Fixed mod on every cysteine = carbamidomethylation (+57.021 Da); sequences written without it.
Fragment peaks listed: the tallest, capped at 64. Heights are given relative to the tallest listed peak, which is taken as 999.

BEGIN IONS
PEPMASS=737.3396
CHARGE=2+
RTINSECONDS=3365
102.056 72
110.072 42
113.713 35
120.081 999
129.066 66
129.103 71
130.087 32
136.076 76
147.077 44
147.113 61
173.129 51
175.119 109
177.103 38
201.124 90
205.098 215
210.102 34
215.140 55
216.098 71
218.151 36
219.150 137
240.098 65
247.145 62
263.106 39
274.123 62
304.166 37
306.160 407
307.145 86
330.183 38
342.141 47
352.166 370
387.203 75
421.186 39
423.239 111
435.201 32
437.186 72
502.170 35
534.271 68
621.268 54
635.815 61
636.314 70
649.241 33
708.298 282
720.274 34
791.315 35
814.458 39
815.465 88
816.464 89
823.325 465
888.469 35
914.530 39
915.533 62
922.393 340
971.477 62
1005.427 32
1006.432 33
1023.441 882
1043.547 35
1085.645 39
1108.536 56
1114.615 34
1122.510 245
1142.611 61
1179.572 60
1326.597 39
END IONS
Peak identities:
ion	m/z
E immonium	102.06
F immonium	120.08
internal VT-CO	173.13
y1	175.12
a2	177.10
internal VT	201.12
b2	205.10
internal FV-CO	219.15
internal FV	247.15
internal GFV	304.17
y2	306.16
b3	352.17
y3	421.19
b5-H2O	534.27
y5	621.27
y6	708.30
y7	823.33
y8	922.39
y9-H2O	1005.43
y9-H2O iso1	1006.43
y9	1023.44
y10	1122.51
y12	1326.60
Sequence: FGFVTVDSAEDMR
Estimated probability: 99%
Next best: none in contention
PTMs: none | Precursor mass error: +2.8 ppm | Share of listed intensity explained: 70% | Bonds covered: 11 of 12 | Neutral mass: 1472.665 Da | Peptide ends: one end was not made by the enzyme | Residues whose order the peaks leave open: A9-E10

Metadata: Sample from Actinia fragacea. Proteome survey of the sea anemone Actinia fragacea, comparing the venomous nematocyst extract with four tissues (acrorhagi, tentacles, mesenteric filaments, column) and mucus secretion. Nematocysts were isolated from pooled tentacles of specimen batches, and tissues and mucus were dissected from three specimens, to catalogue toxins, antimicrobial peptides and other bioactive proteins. Conditions of this sample: extract: SDT buffer protein extract, trypsin digest. Enzyme used for proteolysis: trypsin. MS/MS on Q Exactive HF, fragmentation by HCD.